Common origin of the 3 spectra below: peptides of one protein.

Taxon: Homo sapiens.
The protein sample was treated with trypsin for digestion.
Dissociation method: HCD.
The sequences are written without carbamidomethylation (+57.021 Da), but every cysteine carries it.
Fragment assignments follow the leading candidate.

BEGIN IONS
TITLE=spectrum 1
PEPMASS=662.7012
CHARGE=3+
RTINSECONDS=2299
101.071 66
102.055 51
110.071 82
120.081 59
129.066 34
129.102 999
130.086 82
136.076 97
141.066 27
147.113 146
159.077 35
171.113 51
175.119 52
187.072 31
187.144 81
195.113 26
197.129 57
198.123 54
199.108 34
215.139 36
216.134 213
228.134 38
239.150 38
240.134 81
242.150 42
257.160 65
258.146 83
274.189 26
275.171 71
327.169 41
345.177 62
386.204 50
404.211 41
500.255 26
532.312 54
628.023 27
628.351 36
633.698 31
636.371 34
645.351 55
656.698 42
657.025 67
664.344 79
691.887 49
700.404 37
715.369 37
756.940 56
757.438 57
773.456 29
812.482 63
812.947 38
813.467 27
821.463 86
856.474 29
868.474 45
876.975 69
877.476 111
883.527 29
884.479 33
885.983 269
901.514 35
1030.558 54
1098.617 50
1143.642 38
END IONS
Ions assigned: 147.11 = y1 +K; 275.17 = y2 +Q; 404.21 = y3 +E; 532.31 = y4 +K; 773.46 = y6 +QL; 901.51 = y7 +Q; 1030.56 = y8 +E; 1143.64 = y9 +L; 636.37 = y10^2 +K; 700.40 = y11^2 +Q; 756.94 = y12^2 +L; 821.46 = y13^2 +E; 885.98 = y14^2 +E; 216.13 = b2 +SK; 345.18 = b3 +E; 715.37 = b6 +ELQ; 856.47 = b14^2; 129.10 = y1-H2O; 130.09 = y1-NH3; 257.16 = y2-H2O; 258.15 = y2-NH3; 386.20 = y3-H2O; 884.48 = y7-NH3; 691.89 = y11-NH3^2; 812.95 = y13-NH3^2; 876.98 = y14-H2O^2; 877.48 = y14-NH3^2; 198.12 = b2-H2O; 199.11 = b2-NH3; 327.17 = b3-H2O; 656.70 = precursor-H2O^3; 657.03 = precursor-NH3^3; 242.15 = int(LQ); 101.07 = immonium Q; 102.06 = immonium E; 757.44 = y12^2 13C
Peptide: SKEELQKLEQQLKEQK
Certainty: very strong, 99%

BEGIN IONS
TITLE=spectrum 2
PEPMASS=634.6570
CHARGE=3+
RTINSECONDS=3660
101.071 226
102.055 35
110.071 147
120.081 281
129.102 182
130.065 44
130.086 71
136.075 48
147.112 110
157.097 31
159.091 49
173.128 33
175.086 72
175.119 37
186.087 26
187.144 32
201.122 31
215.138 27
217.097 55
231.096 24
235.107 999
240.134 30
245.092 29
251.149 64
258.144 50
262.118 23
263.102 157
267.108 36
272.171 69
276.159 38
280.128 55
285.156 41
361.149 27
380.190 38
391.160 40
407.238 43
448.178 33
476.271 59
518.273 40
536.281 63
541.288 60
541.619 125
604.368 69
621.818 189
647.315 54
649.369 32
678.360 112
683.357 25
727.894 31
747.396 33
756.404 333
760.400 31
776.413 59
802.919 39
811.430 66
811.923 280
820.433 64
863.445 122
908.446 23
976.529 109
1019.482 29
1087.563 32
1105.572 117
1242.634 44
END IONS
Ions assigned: 147.11 = y1 +K; 476.27 = y4 +SLE; 604.37 = y5 +K; 776.41 = y7 +GD; 863.45 = y8 +S; 976.53 = y9 +L; 1105.57 = y10 +E; 1242.63 = y11 +H; 621.82 = y11^2; 678.36 = y12^2 +L; 727.89 = y13^2 +V; 756.40 = y14^2 +G; 820.43 = y15^2 +Q; 263.10 = b2 +DF; 391.16 = b3 +Q; 448.18 = b4 +G; 129.10 = y1-H2O; 130.09 = y1-NH3; 258.14 = y2-H2O; 1087.56 = y10-H2O; 747.40 = y14-H2O^2; 811.43 = y15-H2O^2; 811.92 = y15-NH3^2; 245.09 = b2-H2O; 235.11 = a2; 157.10 = int(GV); 173.13 = int(LS-CO); 186.09 = int(QG); 201.12 = int(LS); 251.15 = int(LH); 267.11 = int(HE); 285.16 = int(QGV); 380.19 = int(LHE); 407.24 = int(GVLH); 101.07 = immonium Q; 102.06 = immonium E; 110.07 = immonium H; 120.08 = immonium F
Peptide: DFQGVLHELSGDKSLEK
Certainty: very strong, 99%

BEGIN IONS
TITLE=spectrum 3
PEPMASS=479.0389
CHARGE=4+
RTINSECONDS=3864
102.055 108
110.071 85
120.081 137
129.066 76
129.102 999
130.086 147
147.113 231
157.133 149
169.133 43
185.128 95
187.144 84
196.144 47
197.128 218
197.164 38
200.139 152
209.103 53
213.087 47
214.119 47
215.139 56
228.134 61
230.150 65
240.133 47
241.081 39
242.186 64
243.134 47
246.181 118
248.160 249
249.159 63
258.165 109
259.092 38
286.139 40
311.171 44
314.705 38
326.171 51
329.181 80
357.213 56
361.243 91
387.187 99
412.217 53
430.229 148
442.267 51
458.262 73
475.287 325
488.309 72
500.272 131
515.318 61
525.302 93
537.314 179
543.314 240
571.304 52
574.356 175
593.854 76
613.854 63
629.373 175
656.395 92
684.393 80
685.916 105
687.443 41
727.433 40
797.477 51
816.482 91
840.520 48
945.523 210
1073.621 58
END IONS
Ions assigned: 147.11 = y1 +K; 248.16 = y2 +T; 361.24 = y3 +L; 475.29 = y4 +N; 574.36 = y5 +V; 687.44 = y6 +I; 816.48 = y7 +E; 945.52 = y8 +E; 1073.62 = y9 +K; 537.31 = y9^2; 593.85 = y10^2 +L; 629.37 = y11^2 +A; 685.92 = y12^2 +L; 200.14 = b2 +AK; 329.18 = b3 +E; 430.23 = b4 +T; 543.31 = b5 +I; 656.40 = b6 +L; 727.43 = b7 +A; 840.52 = b8 +L; 613.85 = b11^2 +KEE; 129.10 = y1-H2O; 130.09 = y1-NH3; 230.15 = y2-H2O; 458.26 = y4-NH3; 311.17 = b3-H2O; 412.22 = b4-H2O; 525.30 = b5-H2O; 515.32 = a5; 157.13 = int(LA-CO); 185.13 = int(LA); 187.14 = int(TI-CO); 197.13 = int(TI-H2O); 214.12 = int(VN); 215.14 = int(TI); 228.13 = int(NL); 241.08 = int(EE-H2O); 242.19 = int(LK); 243.13 = int(EI); 259.09 = int(EE); 387.19 = int(KEE); 442.27 = int(ALKE); 500.27 = int(LKEE); 102.06 = immonium E
Peptide: AKETILALKEEIVNLTK
Certainty: very strong, 99%

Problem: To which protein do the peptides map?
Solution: Cilia- and flagella-associated protein 58 (CFAP58, Q5T655).

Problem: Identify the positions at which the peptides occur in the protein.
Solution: DFQGVLHELSGDKSLEK (22-38), AKETILALKEEIVNLTK (116-132), SKEELQKLEQQLKEQK (249-264).

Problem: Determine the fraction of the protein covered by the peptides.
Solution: 50 of the 872 residues, or 6%.